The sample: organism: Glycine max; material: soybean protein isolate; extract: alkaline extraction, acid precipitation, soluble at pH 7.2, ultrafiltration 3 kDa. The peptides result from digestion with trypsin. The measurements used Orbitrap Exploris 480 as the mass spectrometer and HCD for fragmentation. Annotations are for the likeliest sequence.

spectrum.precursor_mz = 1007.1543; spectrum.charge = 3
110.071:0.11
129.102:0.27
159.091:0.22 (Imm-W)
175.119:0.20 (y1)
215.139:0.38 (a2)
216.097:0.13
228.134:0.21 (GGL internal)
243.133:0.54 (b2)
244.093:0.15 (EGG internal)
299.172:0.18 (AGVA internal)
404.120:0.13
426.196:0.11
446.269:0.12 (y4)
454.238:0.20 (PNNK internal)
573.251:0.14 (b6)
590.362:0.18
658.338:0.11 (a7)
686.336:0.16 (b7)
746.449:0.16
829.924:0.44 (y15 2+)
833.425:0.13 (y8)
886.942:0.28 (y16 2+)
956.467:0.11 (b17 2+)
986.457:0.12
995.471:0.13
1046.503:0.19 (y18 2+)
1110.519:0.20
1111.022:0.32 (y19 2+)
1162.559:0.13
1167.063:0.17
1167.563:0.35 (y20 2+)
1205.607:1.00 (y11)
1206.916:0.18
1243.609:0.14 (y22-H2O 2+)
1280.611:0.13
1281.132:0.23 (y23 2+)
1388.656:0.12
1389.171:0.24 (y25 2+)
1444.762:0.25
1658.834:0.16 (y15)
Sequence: IESEGGLIETW[Dioxidation]NPNNKPFQC[Carbamidomethyl]AGVALSR [fairly confident, 85%]
Error: -3.1 ppm
Bond coverage: 13 of 26
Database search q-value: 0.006
From protein: Glycinin G1 (GY1, P04776)
Residues: 45-71